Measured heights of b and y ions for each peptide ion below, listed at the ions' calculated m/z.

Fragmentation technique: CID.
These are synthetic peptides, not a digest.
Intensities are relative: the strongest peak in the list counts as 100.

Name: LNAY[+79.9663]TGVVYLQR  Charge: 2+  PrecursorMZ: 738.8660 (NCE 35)
<peaks>
228.134 = 4 [b2],
299.171 = 5 [b3],
303.178 = 10 [y2],
416.262 = 26 [y3],
542.201 = 22 [b4],
579.325 = 100 [y4],
589.784 = 1 [y9++],
625.302 = 32 [y10++],
643.249 = 7 [b5],
678.393 = 73 [y5],
682.324 = 11 [y11++],
700.270 = 6 [b6],
777.462 = 10 [y6],
799.339 = 27 [b7],
834.483 = 45 [y7],
898.407 = 40 [b8],
935.531 = 58 [y8],
1061.470 = 16 [b9],
1174.554 = 10 [b10],
1178.561 = 22 [y9],
1249.598 = 27 [y10],
1302.613 = 7 [b11]
</peaks>

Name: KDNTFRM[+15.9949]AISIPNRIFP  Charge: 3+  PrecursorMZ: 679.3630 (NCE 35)
<peaks>
244.129 = 1 [b2],
263.139 = 3 [y2],
372.214 = 10 [y6++],
455.216 = 1 [b7++],
459.220 = 6 [b4],
472.272 = 4 [y8++],
490.735 = 1 [b8++],
532.324 = 6 [y4],
547.277 = 26 [b9++],
590.793 = 11 [b10++],
606.288 = 14 [b5],
646.367 = 34 [y5],
647.335 = 83 [b11++],
715.900 = 3 [y12++],
743.420 = 100 [y6],
752.882 = 1 [b13++],
762.389 = 3 [b6],
789.435 = 4 [y13++],
839.958 = 6 [y14++],
856.504 = 9 [y7],
887.475 = 17 [b15++],
896.980 = 30 [y15++],
943.536 = 34 [y8],
954.493 = 33 [y16++],
961.009 = 37 [b16++],
1056.620 = 4 [y9],
1127.657 = 1 [y10],
1293.662 = 4 [b11]
</peaks>

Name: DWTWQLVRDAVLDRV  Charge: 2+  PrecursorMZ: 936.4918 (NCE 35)
<peaks>
274.187 = 2 [y2],
389.214 = 1 [y3],
502.298 = 1 [y4],
601.367 = 2 [y5],
672.404 = 39 [y6],
735.415 = 1 [y12++],
742.388 = 1 [b12++],
785.939 = 2 [y13++],
787.431 = 5 [y7],
830.383 = 2 [b6],
877.952 = 23 [b14++],
878.978 = 100 [y14++],
1085.553 = 6 [b8],
1200.580 = 24 [b9],
1370.685 = 4 [b11],
1483.769 = 6 [b12],
1598.796 = 15 [b13]
</peaks>

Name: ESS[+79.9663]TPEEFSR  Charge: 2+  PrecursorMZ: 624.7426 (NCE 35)
<peaks>
217.082 = 3 [b2],
262.151 = 12 [y2],
382.682 = 8 [y6++],
384.080 = 3 [b3],
409.219 = 28 [y3],
433.206 = 3 [y7++],
485.128 = 3 [b4],
516.705 = 4 [y8++],
538.262 = 17 [y4],
560.221 = 9 [y9++],
582.181 = 8 [b5],
667.305 = 4 [y5],
711.223 = 1 [b6],
764.357 = 100 [y6],
865.405 = 5 [y7],
1032.403 = 3 [y8],
1074.366 = 2 [b9],
1119.435 = 1 [y9]
</peaks>

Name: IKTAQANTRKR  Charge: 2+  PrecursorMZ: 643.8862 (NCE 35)
<peaks>
242.186 = 6 [b2],
303.214 = 8 [y2],
343.234 = 2 [b3],
414.271 = 3 [b4],
414.732 = 2 [b8++],
437.254 = 3 [y7++],
459.315 = 3 [y3],
472.773 = 8 [y8++],
492.783 = 6 [b9++],
523.297 = 24 [y9++],
542.330 = 3 [b5],
556.830 = 7 [b10++],
560.363 = 2 [y4],
587.344 = 17 [y10++],
613.367 = 44 [b6],
674.406 = 3 [y5],
727.410 = 3 [b7],
745.443 = 10 [y6],
873.501 = 4 [y7],
944.538 = 3 [y8],
984.559 = 7 [b9],
1045.586 = 5 [y9],
1112.653 = 100 [b10]
</peaks>

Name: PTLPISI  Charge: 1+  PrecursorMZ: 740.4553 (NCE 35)
<peaks>
219.134 = 1 [y2],
312.192 = 4 [b3],
409.245 = 5 [b4],
429.271 = 100 [y4],
522.329 = 20 [b5],
542.355 = 22 [y5],
609.361 = 32 [b6],
643.403 = 1 [y6]
</peaks>

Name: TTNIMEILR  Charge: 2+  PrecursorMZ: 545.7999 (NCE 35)
<peaks>
175.119 = 10 [y1],
203.103 = 16 [b2],
288.203 = 11 [y2],
317.146 = 13 [b3],
401.287 = 12 [y3],
430.230 = 34 [b4],
444.752 = 12 [y7++],
495.276 = 4 [y8++],
530.330 = 26 [y4],
561.270 = 6 [b5],
661.370 = 100 [y5],
690.313 = 4 [b6],
774.454 = 20 [y6],
803.397 = 4 [b7],
888.497 = 62 [y7],
916.481 = 5 [b8]
</peaks>

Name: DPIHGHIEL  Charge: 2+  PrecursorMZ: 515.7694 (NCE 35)
<peaks>
213.087 = 2 [b2],
261.145 = 3 [y2],
326.171 = 3 [b3],
329.159 = 1 [b6++],
353.188 = 2 [y6++],
374.229 = 3 [y3],
385.701 = 10 [b7++],
409.730 = 5 [y7++],
450.222 = 100 [b8++],
458.256 = 66 [y8++],
463.230 = 5 [b4],
568.309 = 7 [y5],
657.310 = 13 [b6],
705.368 = 16 [y6],
770.394 = 20 [b7],
818.452 = 2 [y7],
899.437 = 3 [b8]
</peaks>

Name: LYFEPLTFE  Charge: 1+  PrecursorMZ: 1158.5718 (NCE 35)
<peaks>
424.223 = 2 [b3],
553.266 = 4 [b4],
606.313 = 86 [y5],
650.318 = 4 [b5],
735.356 = 23 [y6],
763.403 = 20 [b6],
864.450 = 44 [b7],
882.424 = 17 [y7],
1011.519 = 100 [b8],
1045.488 = 2 [y8]
</peaks>

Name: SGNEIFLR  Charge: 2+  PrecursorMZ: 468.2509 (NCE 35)
<peaks>
145.061 = 2 [b2],
175.119 = 16 [y1],
259.104 = 5 [b3],
288.203 = 21 [y2],
388.146 = 36 [b4],
396.224 = 32 [y6++],
424.735 = 2 [y7++],
435.271 = 100 [y3],
501.230 = 27 [b5],
548.355 = 75 [y4],
648.299 = 8 [b6],
677.398 = 26 [y5],
761.383 = 10 [b7],
791.441 = 9 [y6],
848.462 = 1 [y7]
</peaks>

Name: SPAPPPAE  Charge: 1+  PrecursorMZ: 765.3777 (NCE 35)
<peaks>
316.150 = 5 [y3],
413.203 = 24 [y4],
450.235 = 1 [b5],
510.256 = 100 [y5],
581.293 = 21 [y6],
618.325 = 4 [b7]
</peaks>

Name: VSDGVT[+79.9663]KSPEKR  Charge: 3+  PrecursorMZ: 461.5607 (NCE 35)
<peaks>
152.111 = 1 [y2++],
175.119 = 4 [y1],
187.108 = 12 [b2],
265.158 = 13 [y4++],
302.135 = 4 [b3],
303.214 = 15 [y2],
308.674 = 6 [y5++],
359.156 = 2 [b4],
372.722 = 9 [y6++],
384.170 = 6 [b7++],
427.686 = 3 [b8++],
432.257 = 10 [y3],
512.763 = 2 [y8++],
529.309 = 12 [y4],
541.274 = 41 [y9++],
598.787 = 100 [y10++],
604.782 = 1 [b11++],
616.341 = 7 [y5],
639.239 = 2 [b6],
642.303 = 60 [y11++],
767.333 = 1 [b7],
854.366 = 2 [b8]
</peaks>